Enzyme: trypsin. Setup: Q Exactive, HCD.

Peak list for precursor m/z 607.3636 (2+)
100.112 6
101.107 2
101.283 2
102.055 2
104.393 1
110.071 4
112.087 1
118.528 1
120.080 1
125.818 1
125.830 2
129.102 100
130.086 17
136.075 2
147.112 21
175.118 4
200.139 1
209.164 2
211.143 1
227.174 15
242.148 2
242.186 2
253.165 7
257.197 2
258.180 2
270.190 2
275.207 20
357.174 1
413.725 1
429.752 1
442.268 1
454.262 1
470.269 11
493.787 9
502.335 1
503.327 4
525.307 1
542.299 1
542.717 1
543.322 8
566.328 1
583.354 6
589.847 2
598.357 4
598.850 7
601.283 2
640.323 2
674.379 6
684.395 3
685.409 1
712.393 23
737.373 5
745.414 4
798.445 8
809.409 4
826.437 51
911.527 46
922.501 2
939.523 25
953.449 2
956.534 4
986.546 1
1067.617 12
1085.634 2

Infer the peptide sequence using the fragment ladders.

Neutral mass 1212.713 Da (precursor m/z 607.3636, 2+).

The y-ion series, read from the C-terminus, with a start of 19.018 (water plus a proton):
y1 147.112: +128.094 = K
y2 275.207: +128.095 = K
y4 502.335: +227.128 = possibly A + R, or L/I + N, or Q + V (order not shown)
Taking the last y ion from MH+ leaves 711.38 = a stretch of undetermined residues

b ions in order from the N-terminus, measured from a proton (1.007):
b2 270.190: +269.183 = possibly L/I + R (order not shown)
b4 470.269: +200.079 = possibly A + E, or C + P (order not shown)
b5 583.354: +113.085 = L/I
b6 712.393: +129.039 = E
b7 826.437: +114.044 = N
b8 939.523: +113.086 = L/I
b9 1067.617: +128.094 = K
Last b -> MH+ - H2O (whole peptide): 128.09 = K

These steps get as far as <gap 269.183><gap 200.079>LENLKK, leaving the gaps open. Mass does not tell L from I, so L stands for either.

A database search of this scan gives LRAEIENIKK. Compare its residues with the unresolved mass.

- LR: calculated 269.185, observed 269.183
- AE: calculated 200.080, observed 200.079
Its calculated mass is 1212.719 Da, and the precursor gives 1212.713.

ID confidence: 99%
Annotation: immonium K (101.107); immonium E (102.055); immonium R-NH3 (112.087); y1-H2O (129.102); y1-NH3 (130.086); y1 (147.112); IK internal (242.186); b2-NH3 (253.165); y2-H2O (257.197); y2-NH3 (258.180); b2 (270.190); y2 (275.207); IEN internal (357.174); b7^2 (413.725); b4 (470.269); y4 (502.335); b9-H2O^2 (525.307); b5-NH3 (566.328); b5 (583.354); precursor-H2O^2 (598.357); precursor-NH3^2 (598.850); b6 (712.393); a7 (798.445); b7-NH3 (809.409); b7 (826.437); a8 (911.527); b8-NH3 (922.501); b8 (939.523); b9 (1067.617)